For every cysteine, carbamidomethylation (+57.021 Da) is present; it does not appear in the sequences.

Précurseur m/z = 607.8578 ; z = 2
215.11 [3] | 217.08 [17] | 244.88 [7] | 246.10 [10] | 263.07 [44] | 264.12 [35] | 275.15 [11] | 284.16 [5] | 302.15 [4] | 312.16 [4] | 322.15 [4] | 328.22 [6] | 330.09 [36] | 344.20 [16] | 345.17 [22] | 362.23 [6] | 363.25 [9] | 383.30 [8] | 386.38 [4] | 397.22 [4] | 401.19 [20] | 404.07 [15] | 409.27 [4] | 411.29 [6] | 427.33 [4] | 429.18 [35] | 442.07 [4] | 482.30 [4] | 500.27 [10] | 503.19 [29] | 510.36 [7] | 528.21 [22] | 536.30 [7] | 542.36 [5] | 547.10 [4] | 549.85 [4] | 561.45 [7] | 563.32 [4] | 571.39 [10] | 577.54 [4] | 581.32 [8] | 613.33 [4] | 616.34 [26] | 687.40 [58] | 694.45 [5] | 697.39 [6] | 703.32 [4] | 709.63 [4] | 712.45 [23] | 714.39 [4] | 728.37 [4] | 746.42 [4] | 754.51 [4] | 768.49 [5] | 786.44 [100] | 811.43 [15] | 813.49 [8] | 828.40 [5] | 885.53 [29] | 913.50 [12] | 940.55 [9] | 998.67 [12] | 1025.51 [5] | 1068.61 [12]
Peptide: TDLVVALVEGAK
Match probability: 0.99
Other possibilities: none
Modifications: none; Elemental formula: C54H95N13O18; Calculated monoisotopic mass: 1213.6918 Da; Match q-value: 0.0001; Observed mass: 1213.701 Da; Residues the ladder does not order: T1-D2, G10-A11
Ion assignments: b2+ (217.08); y3+ (275.15); a3+ (302.15); b3-H2O+ (312.16); b3+ (330.09); y7++ (344.20); a4+ (401.19); y4+ (404.07); b4-H2O+ (411.29); b4+ (429.18); a5+ (500.27); y5+ (503.19); b5-H2O+ (510.36); b5+ (528.21); b6-H2O+ (581.32); y6+ (616.34); y7+ (687.40); b7-H2O+ (694.45); b7+ (712.45); y8-H2O+ (768.49); y8+ (786.44); b8+ (811.43); y9+ (885.53); b9+ (940.55); y10+ (998.67); b11+ (1068.61)

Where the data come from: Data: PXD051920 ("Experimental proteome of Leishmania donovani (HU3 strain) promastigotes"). The material is from Leishmania donovani. The sample: strain: HU3; material: promastigote cells; time: mid-logarithmic growth phase; medium: RPMI with 10% fetal bovine serum and hemin. Proteins were cut into peptides with trypsin. Spectra were acquired on LTQ Orbitrap Velos. Fragment m/z values are accurate only to about 0.5.